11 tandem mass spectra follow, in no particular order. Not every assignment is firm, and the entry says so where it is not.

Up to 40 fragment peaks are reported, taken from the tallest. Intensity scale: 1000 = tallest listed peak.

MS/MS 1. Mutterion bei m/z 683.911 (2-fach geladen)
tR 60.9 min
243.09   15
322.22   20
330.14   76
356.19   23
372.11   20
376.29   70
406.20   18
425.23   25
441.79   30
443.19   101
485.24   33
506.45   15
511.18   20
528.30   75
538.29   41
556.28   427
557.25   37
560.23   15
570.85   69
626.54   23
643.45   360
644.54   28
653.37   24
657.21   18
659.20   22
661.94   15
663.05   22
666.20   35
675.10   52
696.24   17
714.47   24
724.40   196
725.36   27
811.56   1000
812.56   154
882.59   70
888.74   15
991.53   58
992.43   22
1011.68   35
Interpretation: IIEEAPAPGIK[TMT6plex]
Assignment confidence: 99%
Could also be: none
Share of listed intensity explained: 83%
Protein: Methylcrotonoyl-CoA carboxylase subunit alpha, mitochondrial (MCCC1, Q96RQ3)
Location: 285-295
Protein's organism: Homo sapiens
Precursor neutral mass: 1365.807 Da
Labelled peaks: {"y1+": 376.29, "y4+": 643.45, "y5+": 714.47, "y6+": 811.56, "y7+": 882.59, "y7++": 441.79, "y8+": 1011.68, "y9++": 570.85, "b3+": 356.19, "b4+": 485.24, "b5+": 556.28, "b6+": 653.37, "b7+": 724.40, "b10+": 991.53, "b5-H2O+": 538.29, "p-H2O++": 675.10, "b5+ M+1": 557.25, "y4+ M+1": 644.54, "b7+ M+1": 725.36, "y6+ M+1": 812.56, "b10+ M+1": 992.43}

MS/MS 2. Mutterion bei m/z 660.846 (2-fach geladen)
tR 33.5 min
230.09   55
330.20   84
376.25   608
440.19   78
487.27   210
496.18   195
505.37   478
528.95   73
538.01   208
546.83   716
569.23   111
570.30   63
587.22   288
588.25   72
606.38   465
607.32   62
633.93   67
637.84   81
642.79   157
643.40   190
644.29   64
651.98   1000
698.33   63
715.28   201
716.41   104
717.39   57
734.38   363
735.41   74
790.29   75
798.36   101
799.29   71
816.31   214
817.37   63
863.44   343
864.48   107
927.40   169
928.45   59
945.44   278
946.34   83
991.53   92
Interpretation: DLTQEQTEK[TMT6plex]
Assignment confidence: 99%
Could also be: none
Share of listed intensity explained: 85%
Protein: FAS-associated factor 2 (FAF2, Q96CS3)
Location: 8-16
Protein's organism: Homo sapiens
Precursor neutral mass: 1319.677 Da
Labelled peaks: {"y1+": 376.25, "y2+": 505.37, "y3+": 606.38, "y4+": 734.38, "y5+": 863.44, "y6+": 991.53, "y6++": 496.18, "y7++": 546.83, "b3+": 330.20, "b5+": 587.22, "b6+": 715.28, "b7+": 816.31, "b8+": 945.44, "y7-H2O++": 538.01, "b4-H2O+": 440.19, "b5-H2O+": 569.23, "b6-NH3+": 698.33, "b7-H2O+": 798.36, "b8-H2O+": 927.40, "y2-H2O+ or y6-H2O++": 487.27, "p-H2O++": 651.98, "y3+ M+1": 607.32, "y4+ M+1": 735.41, "b7+ M+1": 817.37, "y5+ M+1": 864.48, "b8+ M+1": 946.34}

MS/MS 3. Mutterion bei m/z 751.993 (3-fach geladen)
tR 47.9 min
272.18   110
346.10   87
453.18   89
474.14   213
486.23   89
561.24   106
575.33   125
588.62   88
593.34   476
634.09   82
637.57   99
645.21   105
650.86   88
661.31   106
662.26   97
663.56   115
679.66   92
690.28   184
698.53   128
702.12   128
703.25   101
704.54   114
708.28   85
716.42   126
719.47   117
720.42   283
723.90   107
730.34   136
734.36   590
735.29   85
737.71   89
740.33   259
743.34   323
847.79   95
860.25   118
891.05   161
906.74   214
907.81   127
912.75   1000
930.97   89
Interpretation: SLDGLSEAC[Carbamidomethyl]GGAGSSGSAESGAGGGR
Assignment confidence: 90%
Could also be: none
Share of listed intensity explained: 22%
Protein: BLOC-1-related complex subunit 6 (BORCS6, Q96GS4)
Location: 168-193
Protein's organism: Homo sapiens
Precursor neutral mass: 2252.957 Da
Labelled peaks: {"y4+": 346.10, "y6+": 474.14, "y7+": 561.24, "y8+": 690.28, "y11++": 453.18, "y17++": 661.31, "b5+": 486.23, "b7+": 702.12, "b20++": 891.05, "y9-H2O+": 743.34}

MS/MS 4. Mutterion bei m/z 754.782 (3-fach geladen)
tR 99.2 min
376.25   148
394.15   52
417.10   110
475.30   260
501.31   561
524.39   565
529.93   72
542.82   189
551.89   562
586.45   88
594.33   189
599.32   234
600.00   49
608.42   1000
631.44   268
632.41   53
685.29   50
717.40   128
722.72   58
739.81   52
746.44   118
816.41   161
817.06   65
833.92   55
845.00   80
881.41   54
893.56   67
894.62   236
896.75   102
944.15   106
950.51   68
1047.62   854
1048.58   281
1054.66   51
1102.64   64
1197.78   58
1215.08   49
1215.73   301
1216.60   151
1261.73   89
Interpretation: [TMT6plex]-K[TMT6plex]AEVN[Deamidated]TIPGFDGVVK[TMT6plex]
Assignment confidence: 95%
Could also be: none
Share of listed intensity explained: 85%
Protein: Propionyl-CoA carboxylase alpha chain, mitochondrial (PCCA, P05165)
Location: 186-200
Protein's organism: Homo sapiens
Precursor neutral mass: 2261.324 Da
Labelled peaks: {"y1+": 376.25, "y2+": 475.30, "y4+": 631.44, "y5+": 746.44, "y6+": 893.56, "y7+": 950.51, "y8+": 1047.62, "y8++": 524.39, "y10+": 1261.73, "b5++": 501.31, "b6+": 1102.64, "b6++": 551.89, "b7+": 1215.73, "b7++": 608.42, "b9++": 685.29, "b11++": 816.41, "b12++": 845.00, "b13++": 894.62, "b14++": 944.15, "b6-H2O++": 542.82, "b7-H2O+": 1197.78, "b7-H2O++": 599.32, "y4+ M+1": 632.41, "y8+ M+1": 1048.58, "b7+ M+1": 1216.60}

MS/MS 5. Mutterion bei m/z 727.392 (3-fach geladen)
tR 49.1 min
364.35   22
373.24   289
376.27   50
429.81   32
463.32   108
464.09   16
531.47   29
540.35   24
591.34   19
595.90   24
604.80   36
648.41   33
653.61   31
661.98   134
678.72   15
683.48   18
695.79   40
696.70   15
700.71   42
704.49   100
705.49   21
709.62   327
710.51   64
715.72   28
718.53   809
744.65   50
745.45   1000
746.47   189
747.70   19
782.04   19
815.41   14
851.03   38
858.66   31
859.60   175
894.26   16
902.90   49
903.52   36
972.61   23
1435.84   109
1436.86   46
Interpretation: K[TMT6plex]QAEETYENIPGQSK[TMT6plex]
Assignment confidence: 85%
Could also be: [TMT6plex]-KQAEETYENIPGQSK[TMT6plex] (confidence 15%)
Localization is not certain.
Share of listed intensity explained: 84%
Protein: Importin-5 (IPO5, O00410)
Location: 27-41
Protein's organism: Homo sapiens
Precursor neutral mass: 2179.154 Da
Labelled peaks (first sequence): {"y1+": 376.27, "y2+": 463.32, "y3+": 591.34, "y4+": 648.41, "y5+": 745.45, "y5++": 373.24, "y6+": 858.66, "y6++": 429.81, "y7+": 972.61, "b5+": 815.41, "b8++": 604.80, "b9++": 661.98, "b10+": 1435.84, "b10++": 718.53, "b13++": 859.60, "b7-H2O++": 531.47, "b8-H2O++": 595.90, "b10-H2O++": 709.62, "y5+ M+1": 746.47, "b10+ M+1": 1436.86}

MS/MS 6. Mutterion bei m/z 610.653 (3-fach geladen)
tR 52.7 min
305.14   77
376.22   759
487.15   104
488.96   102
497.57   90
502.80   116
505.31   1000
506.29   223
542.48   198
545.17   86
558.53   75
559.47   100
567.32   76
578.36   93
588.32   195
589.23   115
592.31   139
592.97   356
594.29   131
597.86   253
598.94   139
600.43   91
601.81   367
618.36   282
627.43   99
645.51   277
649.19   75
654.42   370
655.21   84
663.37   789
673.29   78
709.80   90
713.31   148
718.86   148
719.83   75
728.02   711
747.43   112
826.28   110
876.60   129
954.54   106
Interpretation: AHTSSTQLQEELEK[TMT6plex]
Assignment confidence: 99%
Could also be: none
Share of listed intensity explained: 67%
Protein: SEC23-interacting protein (SEC23IP, Q9Y6Y8)
Location: 891-904
Protein's organism: Homo sapiens
Precursor neutral mass: 1828.937 Da
Labelled peaks: {"y1+": 376.22, "y2+": 505.31, "y3+": 618.36, "y4+": 747.43, "y5+": 876.60, "y6++": 502.80, "y7++": 559.47, "b7+": 713.31, "b8+": 826.28, "b9+": 954.54, "b10++": 542.48, "b12++": 663.37, "b13++": 728.02, "y3-H2O+": 600.43, "b6-H2O+": 567.32, "b11-H2O++": 597.86, "b12-H2O++": 654.42, "b13-H2O++": 718.86, "y2+ M+1": 506.29}

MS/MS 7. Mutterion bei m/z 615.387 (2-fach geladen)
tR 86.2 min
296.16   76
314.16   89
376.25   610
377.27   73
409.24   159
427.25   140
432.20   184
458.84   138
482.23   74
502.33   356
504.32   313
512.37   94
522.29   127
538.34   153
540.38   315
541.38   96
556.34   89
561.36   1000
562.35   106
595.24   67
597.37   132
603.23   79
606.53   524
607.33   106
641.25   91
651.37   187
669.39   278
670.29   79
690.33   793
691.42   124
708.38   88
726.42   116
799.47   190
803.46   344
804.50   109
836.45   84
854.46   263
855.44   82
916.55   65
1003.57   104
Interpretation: ILSLLEGQK[TMT6plex]
Assignment confidence: 99%
Could also be: none
Share of listed intensity explained: 86%
Protein: Aldehyde dehydrogenase family 3 member A2 (ALDH3A2, P51648)
Location: 291-299
Protein's organism: Homo sapiens
Precursor neutral mass: 1228.759 Da
Labelled peaks: {"y1+": 376.25, "y2+": 504.32, "y3+": 561.36, "y4+": 690.33, "y5+": 803.46, "y6+": 916.55, "y6++": 458.84, "y7+": 1003.57, "y7++": 502.33, "b3+": 314.16, "b4+": 427.25, "b5+": 540.38, "b6+": 669.39, "b7+": 726.42, "b8+": 854.46, "b3-H2O+": 296.16, "b4-H2O+": 409.24, "b5-H2O+": 522.29, "b6-H2O+": 651.37, "b7-H2O+": 708.38, "b8-H2O+": 836.45, "a5+": 512.37, "p-H2O++": 606.53, "y1+ M+1": 377.27, "b5+ M+1": 541.38, "y3+ M+1": 562.35, "b6+ M+1": 670.29, "y4+ M+1": 691.42, "y5+ M+1": 804.50, "b8+ M+1": 855.44}

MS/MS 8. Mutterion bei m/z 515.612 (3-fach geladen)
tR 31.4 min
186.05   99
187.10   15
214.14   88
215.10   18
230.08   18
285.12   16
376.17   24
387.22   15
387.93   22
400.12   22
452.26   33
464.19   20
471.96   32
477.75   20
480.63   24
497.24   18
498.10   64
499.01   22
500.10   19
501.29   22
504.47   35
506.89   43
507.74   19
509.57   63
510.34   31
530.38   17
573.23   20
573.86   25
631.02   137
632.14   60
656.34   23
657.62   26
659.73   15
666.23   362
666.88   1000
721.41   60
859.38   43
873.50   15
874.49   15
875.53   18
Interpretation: NVADLEEQNK[TMT6plex]R
Assignment confidence: 99%
Could also be: none
Share of listed intensity explained: 30%
Protein: Microtubule cross-linking factor 3 (MTCL3, Q5TF21)
Location: 662-672
Protein's organism: Homo sapiens
Precursor neutral mass: 1543.814 Da
Labelled peaks: {"y4++": 387.93, "y5++": 452.26, "y8++": 631.02, "y9++": 666.23, "y10+++": 477.75, "b2+": 214.14, "b4+": 400.12, "a2+": 186.05}

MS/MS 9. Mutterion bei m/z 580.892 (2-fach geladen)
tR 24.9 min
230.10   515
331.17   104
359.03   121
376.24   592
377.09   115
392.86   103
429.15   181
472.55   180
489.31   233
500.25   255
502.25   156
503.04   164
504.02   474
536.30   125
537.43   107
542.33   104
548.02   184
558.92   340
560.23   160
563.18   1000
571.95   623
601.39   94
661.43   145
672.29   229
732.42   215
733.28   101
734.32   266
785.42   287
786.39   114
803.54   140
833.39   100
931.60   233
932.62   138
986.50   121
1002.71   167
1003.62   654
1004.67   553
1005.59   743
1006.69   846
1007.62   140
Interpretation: K[TMT6plex]AATALK[TMT6plex]
Assignment confidence: 75%
Could also be: [TMT6plex]-KAATALK[TMT6plex] (confidence 15%)
Localization is not certain.
Protein: Protein disulfide-isomerase A6 (PDIA6, Q15084)
Location: 67-73
Protein's organism: Homo sapiens
Precursor neutral mass: 1159.769 Da
Labelled peaks (first sequence): {"y1+": 376.24, "y2+": 489.31, "y3+": 560.23, "y4+": 661.43, "y4++": 331.17, "y5+": 732.42, "y6+": 803.54, "b2+": 429.15, "b3+": 500.25, "b4+": 601.39, "b5+": 672.29, "b6+": 785.42, "y3-H2O+": 542.33, "p-H2O++": 571.95, "y1+ M+1": 377.09, "y5+ M+1": 733.28}

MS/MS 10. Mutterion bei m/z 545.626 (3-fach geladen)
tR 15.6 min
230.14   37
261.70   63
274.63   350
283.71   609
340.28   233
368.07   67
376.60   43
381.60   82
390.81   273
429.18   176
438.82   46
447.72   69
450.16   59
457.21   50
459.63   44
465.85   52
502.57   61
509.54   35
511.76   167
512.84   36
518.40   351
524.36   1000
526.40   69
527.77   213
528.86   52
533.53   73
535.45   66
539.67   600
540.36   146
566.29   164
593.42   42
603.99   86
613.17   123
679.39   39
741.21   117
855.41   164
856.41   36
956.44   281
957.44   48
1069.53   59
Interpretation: K[TMT6plex]AHLTNQYM[Oxidation]QR
Assignment confidence: 50%
Could also be: [TMT6plex]-KAHLTNQYM[Oxidation]QR (confidence 45%)
Localization is not certain.
Protein: Polyadenylate-binding protein 4 (PABPC4, Q13310)
Location: 375-385
Protein's organism: Homo sapiens
Precursor neutral mass: 1633.856 Da
Labelled peaks (first sequence): {"y3+": 450.16, "y4+": 613.17, "y5+": 741.21, "y6+": 855.41, "y7+": 956.44, "y8+": 1069.53, "y8++": 535.45, "y9++": 603.99, "b2+": 429.18, "b3+": 566.29, "b3++": 283.71, "b4+": 679.39, "b4++": 340.28, "b5++": 390.81, "b6++": 447.72, "b7++": 511.76, "b8++": 593.42, "b3-H2O++": 274.63, "b5-H2O++": 381.60, "p-H2O+++": 539.67, "y6+ M+1": 856.41, "y7+ M+1": 957.44}

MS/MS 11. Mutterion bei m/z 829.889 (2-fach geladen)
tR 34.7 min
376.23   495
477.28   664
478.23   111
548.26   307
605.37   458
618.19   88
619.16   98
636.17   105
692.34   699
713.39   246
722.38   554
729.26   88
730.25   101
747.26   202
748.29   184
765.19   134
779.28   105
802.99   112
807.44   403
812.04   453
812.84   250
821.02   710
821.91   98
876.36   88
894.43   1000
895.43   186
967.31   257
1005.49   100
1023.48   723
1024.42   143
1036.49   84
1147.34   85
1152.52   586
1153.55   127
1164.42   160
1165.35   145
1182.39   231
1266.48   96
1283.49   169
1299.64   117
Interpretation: TNSGFEESDSGATK[TMT6plex]
Assignment confidence: 99%
Could also be: none
Share of listed intensity explained: 85%
Protein: Serine/threonine-protein phosphatase 6 regulatory ankyrin repeat subunit B (ANKRD44, Q8N8A2)
Location: 555-568
Protein's organism: Homo sapiens
Precursor neutral mass: 1657.763 Da
Labelled peaks: {"y1+": 376.23, "y2+": 477.28, "y3+": 548.26, "y4+": 605.37, "y5+": 692.34, "y6+": 807.44, "y7+": 894.43, "y8+": 1023.48, "y9+": 1152.52, "y10+": 1299.64, "y12++": 722.38, "y13++": 779.28, "b6+": 636.17, "b7+": 765.19, "b9+": 967.31, "b12+": 1182.39, "b13+": 1283.49, "y7-H2O+": 876.36, "y8-H2O+": 1005.49, "y12-H2O++": 713.39, "b6-H2O+": 618.19, "b6-NH3+": 619.16, "b7-H2O+": 747.26, "b12-H2O+": 1164.42, "b13-NH3+": 1266.48, "p-H2O++": 821.02, "y2+ M+1": 478.23, "y7+ M+1": 895.43, "y8+ M+1": 1024.42, "y9+ M+1": 1153.55}

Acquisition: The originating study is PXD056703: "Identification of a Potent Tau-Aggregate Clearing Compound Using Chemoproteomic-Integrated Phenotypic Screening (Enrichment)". Sample origin: Homo sapiens. Chemoproteomic target identification for a tau-aggregate clearing compound: SH-SY5Y cells were treated with photoaffinity/alkyne probe compounds with or without excess competitor compound, and probe-labelled proteins were enriched and quantified by TMT multiplexing. The study aims to find the protein targets (e.g. ER thioredoxin-domain proteins) that mediate tau aggregate clearance. Recorded for this sample: strain: SH-SY5Y; material: cell lysate; extract: streptavidin enrichment of probe-labelled proteins. Digestion was done with trypsin. Instrument: Orbitrap Fusion Lumos, CID. The fragment scans are low resolution (about ±0.5 m/z).